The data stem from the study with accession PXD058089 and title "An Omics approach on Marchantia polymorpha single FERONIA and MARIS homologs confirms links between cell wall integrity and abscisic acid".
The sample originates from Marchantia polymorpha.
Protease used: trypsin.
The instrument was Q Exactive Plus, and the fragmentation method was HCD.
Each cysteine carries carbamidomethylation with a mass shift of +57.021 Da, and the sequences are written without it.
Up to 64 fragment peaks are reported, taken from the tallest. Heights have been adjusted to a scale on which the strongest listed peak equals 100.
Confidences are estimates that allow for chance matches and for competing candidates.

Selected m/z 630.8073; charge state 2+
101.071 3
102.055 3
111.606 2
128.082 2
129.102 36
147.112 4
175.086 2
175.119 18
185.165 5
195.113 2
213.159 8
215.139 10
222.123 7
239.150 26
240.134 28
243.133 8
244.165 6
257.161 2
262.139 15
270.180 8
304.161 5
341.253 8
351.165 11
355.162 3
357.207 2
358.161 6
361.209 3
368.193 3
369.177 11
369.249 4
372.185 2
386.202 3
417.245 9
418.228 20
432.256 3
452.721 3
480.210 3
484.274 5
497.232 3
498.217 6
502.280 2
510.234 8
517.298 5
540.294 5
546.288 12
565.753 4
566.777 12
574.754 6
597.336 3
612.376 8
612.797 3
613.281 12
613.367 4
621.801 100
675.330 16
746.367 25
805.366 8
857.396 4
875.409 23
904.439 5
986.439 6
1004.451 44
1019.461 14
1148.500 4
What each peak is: 175.119 y1 +R, 304.161 y2 +E, 417.245 y3 +L, 546.288 y4 +E, 675.330 y5 +E, 746.367 y6 +A, 875.409 y7 +E, 1004.451 y8 +E, 566.777 y9(2+) +K, 257.161 b2 +QK, 386.202 b3 +E, 857.396 y7-H2O, 986.439 y8-H2O, 239.150 b2-H2O, 240.134 b2-NH3, 368.193 b3-H2O, 369.177 b3-NH3, 497.232 b4-H2O, 498.217 b4-NH3, 101.071 a1, 621.801 parent-H2O(2+), 215.139 int. EL-CO, 243.133 int. EL, 102.055 immonium E
Sequence: QKEEAEELER (99%)
Chemical formula: C51H85N15O22
Calculated mass: 1259.5994 Da
Mass error: +0.5 ppm
Explained intensity: 59%
Cleavages seen: 9 of 9
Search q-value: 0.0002